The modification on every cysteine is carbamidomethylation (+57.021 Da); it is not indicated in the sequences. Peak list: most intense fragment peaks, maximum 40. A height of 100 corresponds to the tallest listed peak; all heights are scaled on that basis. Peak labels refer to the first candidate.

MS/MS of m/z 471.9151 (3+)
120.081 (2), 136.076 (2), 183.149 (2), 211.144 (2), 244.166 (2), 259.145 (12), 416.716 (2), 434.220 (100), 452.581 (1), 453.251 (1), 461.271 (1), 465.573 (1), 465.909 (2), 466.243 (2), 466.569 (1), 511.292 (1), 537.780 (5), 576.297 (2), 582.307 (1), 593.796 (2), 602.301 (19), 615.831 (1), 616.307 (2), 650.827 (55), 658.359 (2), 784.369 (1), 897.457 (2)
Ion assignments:
  259.145 y4++
  416.716 y7++ +SLD
  537.780 y9++ +EL
  602.301 y10++ +E
  650.827 y11++ +P
  434.220 y11+++
  211.144 b2 +IP
  582.307 b5 +EEL
  897.457 b8 +SLD
  183.149 a2
  465.909 precursor-H2O+++
  466.243 precursor-NH3+++
Proposed peptide: IPEELSLDDRAR
Estimated probability: 90%
Chemical formula: C59H100N18O22
Monoisotopic mass: 1412.7260 Da
Error: -1.8 ppm
Precursor neutral mass: 1412.723 Da
Residues the ladder does not order: E4-L5, S6-D8, D9-R12

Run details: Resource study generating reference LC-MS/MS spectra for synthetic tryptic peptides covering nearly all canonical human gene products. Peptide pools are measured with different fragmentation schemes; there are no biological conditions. Sample details: run type: standard. These are HCD spectra. The sample consists of synthetic peptides.